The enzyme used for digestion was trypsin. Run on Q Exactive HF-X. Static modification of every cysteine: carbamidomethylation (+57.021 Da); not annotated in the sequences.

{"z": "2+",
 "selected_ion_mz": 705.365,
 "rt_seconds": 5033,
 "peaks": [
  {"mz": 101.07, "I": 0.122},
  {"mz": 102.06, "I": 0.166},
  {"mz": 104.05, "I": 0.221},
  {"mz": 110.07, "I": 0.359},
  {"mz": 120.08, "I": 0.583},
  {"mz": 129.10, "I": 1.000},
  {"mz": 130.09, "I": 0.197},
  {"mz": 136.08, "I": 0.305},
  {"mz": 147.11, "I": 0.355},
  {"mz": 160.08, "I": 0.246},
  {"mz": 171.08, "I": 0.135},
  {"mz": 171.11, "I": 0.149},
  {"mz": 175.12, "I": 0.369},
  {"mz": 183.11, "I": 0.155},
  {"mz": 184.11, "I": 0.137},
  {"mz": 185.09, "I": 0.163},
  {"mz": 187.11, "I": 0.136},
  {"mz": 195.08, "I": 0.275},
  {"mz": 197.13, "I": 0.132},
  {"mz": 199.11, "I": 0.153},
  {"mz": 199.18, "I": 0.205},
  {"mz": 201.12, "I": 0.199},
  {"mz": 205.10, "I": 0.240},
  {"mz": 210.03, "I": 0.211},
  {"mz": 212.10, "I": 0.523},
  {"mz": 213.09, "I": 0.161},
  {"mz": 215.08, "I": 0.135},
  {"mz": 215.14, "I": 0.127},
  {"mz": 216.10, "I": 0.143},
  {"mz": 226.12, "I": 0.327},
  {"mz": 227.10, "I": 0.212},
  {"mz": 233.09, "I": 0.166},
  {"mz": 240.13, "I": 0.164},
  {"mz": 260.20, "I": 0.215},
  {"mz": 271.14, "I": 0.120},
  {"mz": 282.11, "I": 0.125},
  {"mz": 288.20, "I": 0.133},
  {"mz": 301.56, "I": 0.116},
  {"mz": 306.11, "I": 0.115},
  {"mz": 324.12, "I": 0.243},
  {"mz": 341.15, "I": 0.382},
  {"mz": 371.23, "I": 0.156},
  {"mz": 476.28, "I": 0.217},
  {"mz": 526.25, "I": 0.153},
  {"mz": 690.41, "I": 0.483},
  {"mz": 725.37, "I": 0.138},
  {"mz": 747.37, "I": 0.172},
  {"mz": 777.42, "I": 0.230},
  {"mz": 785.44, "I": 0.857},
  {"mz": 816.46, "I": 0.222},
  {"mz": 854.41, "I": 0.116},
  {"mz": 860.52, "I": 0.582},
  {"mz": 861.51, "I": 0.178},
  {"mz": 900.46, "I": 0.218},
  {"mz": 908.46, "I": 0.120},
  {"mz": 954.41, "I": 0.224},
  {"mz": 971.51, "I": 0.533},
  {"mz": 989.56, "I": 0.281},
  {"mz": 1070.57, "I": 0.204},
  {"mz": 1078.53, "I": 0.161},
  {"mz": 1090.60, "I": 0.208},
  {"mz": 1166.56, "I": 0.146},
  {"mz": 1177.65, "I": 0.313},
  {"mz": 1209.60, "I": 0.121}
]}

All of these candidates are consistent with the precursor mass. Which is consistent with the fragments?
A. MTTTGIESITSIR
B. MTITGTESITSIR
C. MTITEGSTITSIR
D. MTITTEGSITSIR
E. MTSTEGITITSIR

E: MTSTEGITITSIR.

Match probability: 0.99
Fragment ions: [(102.06, "imm(E)"), (104.05, "imm(M)"), (175.12, "y1"), (205.10, "a2"), (215.08, "b2-H2O"), (233.09, "b2"), (288.20, "y2"), (476.28, "y4"), (690.41, "y6"), (860.52, "y8"), (989.56, "y9"), (1090.60, "y10"), (1177.65, "y11")]